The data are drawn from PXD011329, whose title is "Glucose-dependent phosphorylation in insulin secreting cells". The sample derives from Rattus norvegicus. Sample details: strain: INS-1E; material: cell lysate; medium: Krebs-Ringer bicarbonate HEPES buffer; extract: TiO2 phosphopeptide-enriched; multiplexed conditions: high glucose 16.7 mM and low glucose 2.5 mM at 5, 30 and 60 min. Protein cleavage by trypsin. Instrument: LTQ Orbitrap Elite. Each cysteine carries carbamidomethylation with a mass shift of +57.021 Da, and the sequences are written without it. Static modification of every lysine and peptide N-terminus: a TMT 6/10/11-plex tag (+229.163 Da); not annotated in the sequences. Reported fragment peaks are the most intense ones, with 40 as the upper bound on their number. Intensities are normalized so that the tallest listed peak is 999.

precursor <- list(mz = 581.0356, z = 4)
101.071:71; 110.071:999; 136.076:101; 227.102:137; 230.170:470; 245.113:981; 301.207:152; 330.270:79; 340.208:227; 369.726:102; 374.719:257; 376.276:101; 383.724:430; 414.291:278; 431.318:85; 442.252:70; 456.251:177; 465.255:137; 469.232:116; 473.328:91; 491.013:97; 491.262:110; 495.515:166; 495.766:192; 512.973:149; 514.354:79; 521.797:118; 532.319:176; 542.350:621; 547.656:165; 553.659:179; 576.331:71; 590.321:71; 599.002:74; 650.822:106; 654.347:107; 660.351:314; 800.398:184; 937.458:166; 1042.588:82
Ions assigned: 101.071 Imm-Q, 110.071 Imm-H, 136.076 Imm-Y, 227.102 y2-H2O, 230.170 whole tag, 245.113 y2, 301.207 b1, 340.208 b4(2+), 374.719 b5-H2O(2+), 383.724 b5(2+), 414.291 b2, 456.251 b6-H2O(2+), 465.255 b6(2+), 512.973 b9(3+), 514.354 a3, 521.797 b7(2+), 542.350 b3, 590.321 b8(2+), 599.002 b11(3+), 1042.588 b7
Best hit: ALQHSYLHKEES[Phospho]DPE (secure)
PTMs: phosphorylation on S12
Molecular formula: C93[13C]8H156N23[15N]2O35P
Monoisotopic mass: 2320.1142 Da
Precursor error: -0.4 ppm
Backbone bonds with an ion: 11 of 14
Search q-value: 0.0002
Protein match: Cyclin-dependent kinase 4 (Cdk4, P35426)
Position in protein: 289-303
Protein's organism: Rattus norvegicus
Order not fixed by the main ion series: S12-D13, P14-E15